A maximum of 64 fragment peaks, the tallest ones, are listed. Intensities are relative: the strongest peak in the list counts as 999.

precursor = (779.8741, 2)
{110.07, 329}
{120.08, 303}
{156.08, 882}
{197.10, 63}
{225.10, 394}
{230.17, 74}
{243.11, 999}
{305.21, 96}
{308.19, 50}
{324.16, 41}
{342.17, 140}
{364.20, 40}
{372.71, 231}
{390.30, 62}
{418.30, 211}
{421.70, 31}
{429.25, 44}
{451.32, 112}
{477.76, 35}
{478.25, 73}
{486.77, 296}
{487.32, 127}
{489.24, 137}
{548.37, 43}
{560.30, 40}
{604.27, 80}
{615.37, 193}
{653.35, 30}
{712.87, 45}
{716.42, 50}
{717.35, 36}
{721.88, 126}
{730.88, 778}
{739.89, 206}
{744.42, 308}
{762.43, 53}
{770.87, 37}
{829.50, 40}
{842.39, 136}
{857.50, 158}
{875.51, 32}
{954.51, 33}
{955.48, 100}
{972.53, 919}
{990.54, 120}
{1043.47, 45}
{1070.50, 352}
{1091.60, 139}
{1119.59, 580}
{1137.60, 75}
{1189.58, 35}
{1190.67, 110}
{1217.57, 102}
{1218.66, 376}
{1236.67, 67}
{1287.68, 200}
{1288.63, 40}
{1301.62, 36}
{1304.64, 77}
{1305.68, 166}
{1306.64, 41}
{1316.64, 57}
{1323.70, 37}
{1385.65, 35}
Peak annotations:
156.08 → y1 +H
243.11 → y2 +S
342.17 → y3 +V
489.24 → y4 +F
604.27 → y5 +D
717.35 → y6 +L
418.30 → b1 +(+304.21)-L
842.39 → b4 +S(+79.97)QE
955.48 → b5 +L
1070.50 → b6 +D
1217.57 → b7 +F
1316.64 → b8 +V
225.10 → y2-H2O
324.16 → y3-H2O
1043.47 → y9-H3PO4
487.32 → b2-H3PO4
615.37 → b3-H3PO4
744.42 → b4-H3PO4
857.50 → b5-H3PO4
972.53 → b6-H3PO4
1119.59 → b7-H3PO4
1218.66 → b8-H3PO4
1305.68 → b9-H3PO4
1385.65 → b9-H2O
390.30 → a1
1189.58 → a7
730.88 → precursor-H3PO4²⁺
770.87 → precursor-H2O²⁺
110.07 → Imm-H
120.08 → Imm-F
305.21 → intact tag
What it could be:
  (+304.21)-LS(+79.97)QELDFVSH (99%)
Elemental formula: C60[13C]7H105N14[15N]2O24P
Calculated mass: 1557.7401 Da
Share of listed intensity explained: 75%
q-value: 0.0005
Precursor neutral mass: 1557.734 Da
Specificity: one end was not made by the enzyme
Stretches of unproven order: S2-E4

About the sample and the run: TMT-labelled peptides enriched for phosphopeptides (pS/pT/pY), fractionated, analysed by LC-MS with a 180 min gradient. Recorded for this sample: fraction: 6. Protease for the digest: trypsin. The experiment used HCD for fragmentation.